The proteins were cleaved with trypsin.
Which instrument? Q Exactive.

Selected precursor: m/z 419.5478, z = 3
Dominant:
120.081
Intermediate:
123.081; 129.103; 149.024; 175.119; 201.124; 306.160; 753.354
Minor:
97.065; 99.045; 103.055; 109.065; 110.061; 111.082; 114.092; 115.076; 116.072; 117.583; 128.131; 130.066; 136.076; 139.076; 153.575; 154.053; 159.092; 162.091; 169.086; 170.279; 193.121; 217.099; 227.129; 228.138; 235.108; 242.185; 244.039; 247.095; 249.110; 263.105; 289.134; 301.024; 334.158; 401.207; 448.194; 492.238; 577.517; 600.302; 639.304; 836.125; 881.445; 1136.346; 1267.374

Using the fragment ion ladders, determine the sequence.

Precursor neutral mass is 1255.622 Da (m/z 419.5478, charge state 3+).

y series, read from the C-terminus, beginning at water plus a proton (19.018):
y1 175.119: +156.101 = R
y2 306.160: +131.041 = M
y3 492.238: +186.078 = W
y4 639.304: +147.066 = F
y5 753.354: +114.050 = N
y6 881.445: +128.091 = K
Last y ion to MH+: 375.18 = an unresolved gap

So far the sequence reads <375.18>KNFWMR, with masses in place of the unread parts.

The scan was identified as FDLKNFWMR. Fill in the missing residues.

FDL accounts for the 375.18 gap (calc. 375.179).
Whole peptide: calculated 1255.617 Da, measured 1255.622.

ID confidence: 0.99
Annotation: 120.081 Imm-F | 159.092 Imm-W | 175.119 y1 | 235.108 a2 | 242.185 int. LK | 263.105 b2 | 289.134 y2-NH3 | 306.160 y2 | 492.238 y3 | 639.304 y4 | 753.354 y5 | 881.445 y6